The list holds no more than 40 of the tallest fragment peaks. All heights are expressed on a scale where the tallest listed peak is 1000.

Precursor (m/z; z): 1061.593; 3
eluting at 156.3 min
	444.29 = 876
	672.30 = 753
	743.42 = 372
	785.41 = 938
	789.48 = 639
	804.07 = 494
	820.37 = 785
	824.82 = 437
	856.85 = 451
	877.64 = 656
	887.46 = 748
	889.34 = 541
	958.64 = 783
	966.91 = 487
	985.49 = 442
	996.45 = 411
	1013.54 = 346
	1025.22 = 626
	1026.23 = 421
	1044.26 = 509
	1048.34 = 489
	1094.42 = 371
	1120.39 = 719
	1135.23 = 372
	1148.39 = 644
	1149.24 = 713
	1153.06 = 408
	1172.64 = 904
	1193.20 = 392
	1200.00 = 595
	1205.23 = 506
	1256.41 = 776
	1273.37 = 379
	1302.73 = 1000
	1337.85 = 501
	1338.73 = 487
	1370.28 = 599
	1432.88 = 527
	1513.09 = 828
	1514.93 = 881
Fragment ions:
y6: 887.46
y17²⁺: 1200.00
y18²⁺ +L: 1256.41
y20²⁺ +EV: 1370.28
b2 +[TMT6plex]-VD: 444.29
b4 +EV: 672.30
b5 +L: 785.41
ID: [TMT6plex]-VDEVLGPFNELYFSVK[TMT6plex]PDEGIK[TMT6plex]
Conf.: toss-up
Precursor neutral mass: 3181.757 Da

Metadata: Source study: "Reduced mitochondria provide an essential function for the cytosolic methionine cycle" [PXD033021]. The sample was prepared from Paratrimastix pyriformis. Sample details: material: cells; tmt channels: differential centrifugation subcellular fractions (LOPIT). Cleaved with trypsin. Spectra were acquired by CID fragmentation; the instrument was Orbitrap Fusion. Expect fragment mass errors of up to 0.5 m/z.